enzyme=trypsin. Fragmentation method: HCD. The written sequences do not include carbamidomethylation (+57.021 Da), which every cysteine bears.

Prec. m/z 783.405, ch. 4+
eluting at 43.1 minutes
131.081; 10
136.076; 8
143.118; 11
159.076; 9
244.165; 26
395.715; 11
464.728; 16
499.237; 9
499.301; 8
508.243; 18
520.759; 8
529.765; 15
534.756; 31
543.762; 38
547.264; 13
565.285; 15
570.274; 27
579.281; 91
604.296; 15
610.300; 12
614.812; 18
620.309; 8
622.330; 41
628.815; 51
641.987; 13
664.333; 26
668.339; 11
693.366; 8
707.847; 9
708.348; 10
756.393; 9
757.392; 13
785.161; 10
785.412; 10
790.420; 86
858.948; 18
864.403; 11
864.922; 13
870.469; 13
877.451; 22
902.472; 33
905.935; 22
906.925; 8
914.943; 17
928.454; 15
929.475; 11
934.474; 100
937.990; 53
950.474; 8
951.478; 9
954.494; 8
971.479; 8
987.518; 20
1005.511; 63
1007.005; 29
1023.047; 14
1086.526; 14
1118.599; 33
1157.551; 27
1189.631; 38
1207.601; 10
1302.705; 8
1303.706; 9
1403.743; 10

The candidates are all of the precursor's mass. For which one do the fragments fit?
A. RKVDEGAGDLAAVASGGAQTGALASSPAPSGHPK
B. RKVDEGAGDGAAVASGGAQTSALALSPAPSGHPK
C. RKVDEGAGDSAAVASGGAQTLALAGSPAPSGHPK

Which one? C, RKVDEGAGDSAAVASGGAQTLALAGSPAPSGHPK. The b and y ions that match come to 10 for A, 10 for B and 33 for C.

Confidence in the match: 99%
Interpreted peaks: 934.474 = y10 | 579.281 = b12^2+ | 790.420 = y8 | 1005.511 = y11 | 937.990 = y21^2+ | 628.815 = b13^2+ | 622.330 = y6 | 543.762 = b11^2+ | 1189.631 = y13 | 902.472 = y20^2+ | 1118.599 = y12 | 534.756 = b11-18^2+ | 1007.005 = b22^2+ | 1157.551 = b12 | 570.274 = b12-18^2+ | 664.333 = b14^2+ | 244.165 = y2 | 877.451 = y9 | 905.935 = b20-18^2+ | 987.518 = y22^2+ | 858.948 = y19^2+ | 508.243 = b10^2+ | 914.943 = b20^2+ | 464.728 = b9^2+ | 928.454 = b9 | 1086.526 = b11 | 1023.047 = y23^2+ | 547.264 = internal PAPSGH | 610.300 = b20^3+ | 929.475 = y21-17^2+ | 395.715 = y8^2+ | 668.339 = b6-17 | 1403.743 = y15 | 708.348 = b15^2+ 13C | 131.081 = internal SA-28 | 756.393 = b7 | 499.237 = b10-18^2+ | 1303.706 = y14 13C | 707.847 = b15^2+ | 159.076 = internal SA | 693.366 = y7 | 499.301 = b4 | 1302.705 = y14 | 971.479 = b21^2+ | 620.309 = b13-17^2+